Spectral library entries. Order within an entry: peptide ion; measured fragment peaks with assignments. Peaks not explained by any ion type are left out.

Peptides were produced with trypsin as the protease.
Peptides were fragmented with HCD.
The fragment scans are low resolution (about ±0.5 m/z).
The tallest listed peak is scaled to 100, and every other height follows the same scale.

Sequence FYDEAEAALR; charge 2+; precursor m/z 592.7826
136.12 39 Imm-Y
175.17 20 y1
283.25 62 a2
288.21 7 y2
311.21 20 b2
413.34 7 y4-17
426.13 12 b3
430.27 15 y4
559.38 12 y5
630.38 27 y6
759.49 21 y7
760.61 8 y7+i
874.56 100 y8
875.67 25 y8+i
1037.58 6 y9
Assignment confidence: 0.99

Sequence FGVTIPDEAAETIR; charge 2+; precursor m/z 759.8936
175.17 4 y1
187.10 8 b2-18
205.21 5 b2
304.25 3 b3
372.37 5 y3-17
387.30 17 b4-18
405.35 7 b4
490.36 4 a5
589.44 14 y5
660.57 3 y6
789.65 7 y7
904.49 4 y8
1001.67 100 y9
1002.68 14 y9+i
1114.72 7 y10
1115.82 3 y10+i
1215.79 4 y11
Assignment confidence: 0.99